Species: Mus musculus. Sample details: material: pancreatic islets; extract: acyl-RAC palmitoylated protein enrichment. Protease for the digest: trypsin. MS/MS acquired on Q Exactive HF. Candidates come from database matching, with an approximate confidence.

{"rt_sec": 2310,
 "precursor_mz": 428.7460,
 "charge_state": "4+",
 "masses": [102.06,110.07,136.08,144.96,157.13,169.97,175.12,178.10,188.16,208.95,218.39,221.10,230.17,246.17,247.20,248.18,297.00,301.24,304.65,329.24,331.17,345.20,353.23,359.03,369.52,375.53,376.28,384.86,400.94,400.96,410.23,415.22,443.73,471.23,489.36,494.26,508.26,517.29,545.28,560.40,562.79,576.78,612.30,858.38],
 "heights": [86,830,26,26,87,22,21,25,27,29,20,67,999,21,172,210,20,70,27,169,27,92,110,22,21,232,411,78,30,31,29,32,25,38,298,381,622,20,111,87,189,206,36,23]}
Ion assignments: [(376.28, "y1"), (489.36, "y2"), (560.40, "y3"), (345.20, "b1"), (545.28, "b3"), (415.22, "b5 2+"), (443.73, "b6 2+"), (508.26, "b7 2+"), (576.78, "b8 2+"), (384.86, "b8 3+"), (612.30, "b9 2+"), (517.29, "a3"), (471.23, "int EQRG"), (102.06, "imm(E)"), (110.07, "imm(H)"), (230.17, "whole tag")]
Candidate: [+229.1629]-DAEQRGEHAIK[+229.1629], probability 50%; else [+229.1629]-DAEQRGEHALK[+229.1629], probability 50%
I/L variants: identical fragment masses.
Precursor neutral mass: 1710.955 Da